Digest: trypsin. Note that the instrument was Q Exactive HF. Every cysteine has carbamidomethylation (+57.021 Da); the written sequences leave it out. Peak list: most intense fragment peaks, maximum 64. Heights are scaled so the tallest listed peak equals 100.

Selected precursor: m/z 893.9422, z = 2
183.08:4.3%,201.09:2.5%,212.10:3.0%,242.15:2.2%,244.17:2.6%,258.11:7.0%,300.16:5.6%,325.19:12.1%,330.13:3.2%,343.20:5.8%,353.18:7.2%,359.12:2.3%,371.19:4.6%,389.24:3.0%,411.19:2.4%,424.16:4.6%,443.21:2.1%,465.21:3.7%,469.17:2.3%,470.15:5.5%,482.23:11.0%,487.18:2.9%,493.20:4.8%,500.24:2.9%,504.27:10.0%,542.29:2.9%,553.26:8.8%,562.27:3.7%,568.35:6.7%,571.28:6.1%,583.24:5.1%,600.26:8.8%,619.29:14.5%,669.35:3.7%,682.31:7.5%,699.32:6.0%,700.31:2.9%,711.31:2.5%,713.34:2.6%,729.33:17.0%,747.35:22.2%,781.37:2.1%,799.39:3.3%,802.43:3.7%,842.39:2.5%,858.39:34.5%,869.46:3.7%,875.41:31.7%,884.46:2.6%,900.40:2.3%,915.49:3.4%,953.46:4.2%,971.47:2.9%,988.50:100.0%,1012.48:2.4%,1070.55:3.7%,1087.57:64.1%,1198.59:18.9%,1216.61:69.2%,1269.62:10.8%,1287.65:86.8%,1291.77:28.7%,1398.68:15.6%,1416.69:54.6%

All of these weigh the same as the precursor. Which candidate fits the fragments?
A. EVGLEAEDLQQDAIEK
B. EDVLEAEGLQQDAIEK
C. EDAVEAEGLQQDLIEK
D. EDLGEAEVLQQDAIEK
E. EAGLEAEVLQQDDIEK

E fits best. Compare the matched b and y ions: 1 for A, 1 for B, 1 for C, 1 for D and 16 for E.

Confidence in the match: 99%
Marked peaks: 183.08 (b2-H2O), 201.09 (b2), 242.15 (int(LQ)), 258.11 (b3), 300.16 (int(GLE)), 330.13 (int(EAE)), 343.20 (a4), 353.18 (b4-H2O), 359.12 (int(QDD)), 371.19 (b4), 389.24 (y3), 443.21 (int(LEAE)), 482.23 (b5-H2O), 487.18 (int(QQDD)), 500.24 (b5), 504.27 (y4), 553.26 (b6-H2O), 571.28 (b6), 619.29 (y5), 682.31 (b7-H2O), 747.35 (y6), 781.37 (b8-H2O), 799.39 (b8), 858.39 (y7-NH3), 875.41 (y7), 971.47 (y8-NH3), 988.50 (y8), 1087.57 (y9), 1198.59 (y10-H2O), 1216.61 (y10), 1287.65 (y11), 1398.68 (y12-H2O), 1416.69 (y12)